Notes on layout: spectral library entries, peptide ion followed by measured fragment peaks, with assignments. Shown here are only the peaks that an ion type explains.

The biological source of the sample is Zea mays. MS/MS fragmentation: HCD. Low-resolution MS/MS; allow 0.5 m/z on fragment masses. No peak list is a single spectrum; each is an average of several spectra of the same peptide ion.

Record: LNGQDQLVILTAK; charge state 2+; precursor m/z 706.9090
147.19 415 = y1
200.17 201 = a2 or y2-H2O
211.19 248 = b2-NH3
218.23 271 = y2
228.20 332 = b2
285.24 322 = b3
302.24 267 = y3-NH3
319.24 999 = y3
414.31 179 = y4-H2O
432.37 593 = y4
528.36 217 = b5
545.48 619 = y5
546.45 205 = y5 iso1
644.53 543 = y6
757.58 403 = y7
758.60 175 = y7 iso1
850.53 195 = b8-H2O
868.55 218 = b8
885.65 372 = y8
1000.68 616 = y9
1001.59 471 = y9 iso1
1185.70 421 = y11
1186.72 189 = y11 iso1
Match confidence: secure

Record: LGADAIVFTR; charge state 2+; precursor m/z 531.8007
143.14 161 = a2
157.11 80 = y1-H2O
171.14 634 = b2
175.13 233 = y1
214.26 64 = a3
242.20 163 = b3
276.23 99 = y2
339.21 66 = b4-H2O
357.23 182 = b4
406.32 99 = y3-NH3
410.31 55 = b5-H2O
423.31 398 = y3
424.31 73 = y3 iso1
428.26 174 = b5
429.15 46 = b5 iso1
505.44 46 = y4-NH3
522.42 999 = y4
541.36 36 = b6
622.51 46 = b7-H2O
635.47 761 = y5
636.46 162 = y5 iso1
706.54 713 = y6
707.54 183 = y6 iso1
821.57 709 = y7
822.57 179 = y7 iso1
892.56 385 = y8
893.56 102 = y8 iso1
931.54 46 = y9-H2O
949.58 997 = y9
950.58 292 = y9 iso1
Match confidence: secure

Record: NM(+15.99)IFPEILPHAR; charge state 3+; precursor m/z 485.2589
175.10 202 = y1
240.64 127 = y4 2+
245.05 84 = b2-NH3
262.10 276 = b2
347.27 24 = a3
358.17 46 = b3-NH3
375.23 165 = b3
376.27 33 = b3 iso1
383.21 90 = y3
463.33 91 = y4-NH3
466.92 232 = y8 2+
480.37 999 = y4
481.36 135 = y4 iso1
522.29 110 = b4
540.40 60 = y9 2+
593.46 237 = y5
594.47 46 = y5 iso1
706.59 351 = y6
707.53 88 = y6 iso1
748.42 53 = b6
835.63 199 = y7
836.64 43 = y7 iso1
861.54 25 = b7
932.63 181 = y8
933.63 49 = y8 iso1
Match confidence: secure